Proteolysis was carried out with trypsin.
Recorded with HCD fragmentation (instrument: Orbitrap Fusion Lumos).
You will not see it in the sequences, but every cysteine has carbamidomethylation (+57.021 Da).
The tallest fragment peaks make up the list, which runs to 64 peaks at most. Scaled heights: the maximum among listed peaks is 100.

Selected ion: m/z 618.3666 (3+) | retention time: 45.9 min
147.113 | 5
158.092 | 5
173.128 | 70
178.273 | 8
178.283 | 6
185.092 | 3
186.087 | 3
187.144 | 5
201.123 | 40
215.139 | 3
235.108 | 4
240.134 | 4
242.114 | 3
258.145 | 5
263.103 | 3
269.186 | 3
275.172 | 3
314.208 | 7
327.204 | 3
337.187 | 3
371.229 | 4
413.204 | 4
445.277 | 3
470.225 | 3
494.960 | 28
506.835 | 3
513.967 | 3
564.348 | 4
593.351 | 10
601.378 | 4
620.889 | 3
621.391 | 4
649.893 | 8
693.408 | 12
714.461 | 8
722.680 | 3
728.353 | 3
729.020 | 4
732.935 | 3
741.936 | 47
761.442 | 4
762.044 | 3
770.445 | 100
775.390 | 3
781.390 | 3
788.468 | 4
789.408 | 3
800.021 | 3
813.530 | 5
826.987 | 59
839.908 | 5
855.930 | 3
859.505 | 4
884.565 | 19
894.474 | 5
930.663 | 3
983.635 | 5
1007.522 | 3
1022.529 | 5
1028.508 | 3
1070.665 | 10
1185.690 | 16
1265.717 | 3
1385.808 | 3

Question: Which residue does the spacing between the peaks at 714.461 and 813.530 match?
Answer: It works out to 99.069, which fits valine (V) (residue mass 99.068).

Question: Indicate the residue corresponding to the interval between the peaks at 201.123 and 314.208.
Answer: Delta = 113.085; match: leucine or isoleucine (L/I) (residue mass 113.084).

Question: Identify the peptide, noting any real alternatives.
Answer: SLLGPSIDSVAVLRGIQK (very high, 99%)

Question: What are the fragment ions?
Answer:
- y15(2+), 770.445
- a2, 173.128
- y16(2+), 826.987
- y14(2+), 741.936
- b2, 201.123
- y8, 884.565
- y11, 1185.690
- y13(2+), 693.408
- y10, 1070.665
- y11(2+), 593.351
- y12(2+), 649.893
- y6, 714.461
- b3, 314.208
- y9, 983.635
- y1, 147.113
- y7, 813.530
- y2-NH3, 258.145
- b4, 371.229
- y15-H2O(2+), 761.442
- y5, 601.378
- int. PSID, 413.204
- y13, 1385.808
- int. PS, 185.092
- int. GPS, 242.114
- y2, 275.172
- y15(3+), 513.967
- y4, 445.277
- y14-H2O(2+), 732.935